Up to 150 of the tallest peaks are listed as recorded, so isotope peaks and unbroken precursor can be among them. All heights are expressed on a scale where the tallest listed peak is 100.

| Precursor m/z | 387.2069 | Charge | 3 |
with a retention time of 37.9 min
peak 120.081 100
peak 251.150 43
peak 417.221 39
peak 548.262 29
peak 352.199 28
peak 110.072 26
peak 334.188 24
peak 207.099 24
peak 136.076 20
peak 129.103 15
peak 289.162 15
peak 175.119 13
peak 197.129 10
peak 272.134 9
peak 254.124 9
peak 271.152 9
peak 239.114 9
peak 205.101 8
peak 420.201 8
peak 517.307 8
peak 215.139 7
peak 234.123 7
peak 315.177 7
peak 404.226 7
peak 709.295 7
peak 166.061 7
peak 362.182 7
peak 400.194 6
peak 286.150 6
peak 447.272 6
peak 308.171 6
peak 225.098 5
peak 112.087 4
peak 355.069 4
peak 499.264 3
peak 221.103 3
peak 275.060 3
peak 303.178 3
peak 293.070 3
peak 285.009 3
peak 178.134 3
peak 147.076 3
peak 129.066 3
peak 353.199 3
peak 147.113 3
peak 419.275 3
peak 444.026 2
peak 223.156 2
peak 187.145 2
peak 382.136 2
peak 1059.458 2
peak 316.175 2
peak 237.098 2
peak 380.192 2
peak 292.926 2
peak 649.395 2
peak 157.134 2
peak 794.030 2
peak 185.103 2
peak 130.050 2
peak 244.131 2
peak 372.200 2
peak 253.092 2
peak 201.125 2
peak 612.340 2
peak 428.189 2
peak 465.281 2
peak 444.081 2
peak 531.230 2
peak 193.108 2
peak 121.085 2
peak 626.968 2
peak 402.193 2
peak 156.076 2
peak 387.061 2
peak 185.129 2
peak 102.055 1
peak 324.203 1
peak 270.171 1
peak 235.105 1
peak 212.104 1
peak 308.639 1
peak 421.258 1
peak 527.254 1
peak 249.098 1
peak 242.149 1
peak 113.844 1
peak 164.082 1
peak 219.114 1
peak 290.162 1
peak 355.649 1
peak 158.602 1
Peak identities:
m/z 110.072: immonium H
m/z 112.087: immonium R-NH3
m/z 120.081: immonium F
m/z 121.085: immonium F M+1
m/z 129.066: y1-H2O
m/z 130.050: y1-NH3
m/z 147.076: y1
m/z 187.145: int TL-CO
m/z 197.129: int TL-H2O
m/z 215.139: int TL
m/z 221.103: int HT-H2O
m/z 223.156: a2
m/z 239.114: int HT
m/z 251.150: b2
m/z 271.152: int NR
m/z 286.150: y2-NH3
m/z 303.178: y2
m/z 324.203: a3
m/z 334.188: b3-H2O
m/z 352.199: b3
m/z 353.199: b3 M+1
m/z 372.200: b6^2+
m/z 400.194: y3-NH3
m/z 402.193: int MNR
m/z 417.221: y3
m/z 447.272: b4-H2O
m/z 465.281: b4
m/z 499.264: int HTLF
m/z 531.230: y4-NH3
m/z 548.262: y4
Match: LHTLFMNRQ
ID confidence: firm, 99%
Chemical formula: C51H82N16O13S
Theoretical neutral mass: 1158.5968 Da
Precursor error: +1.8 ppm
Cleavages seen: 7 of 8
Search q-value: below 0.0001

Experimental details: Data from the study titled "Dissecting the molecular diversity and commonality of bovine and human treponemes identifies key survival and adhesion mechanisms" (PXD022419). Sample details: material: cell pellet. Proteins were subjected to digestion with trypsin. Instrument for these spectra: Q Exactive.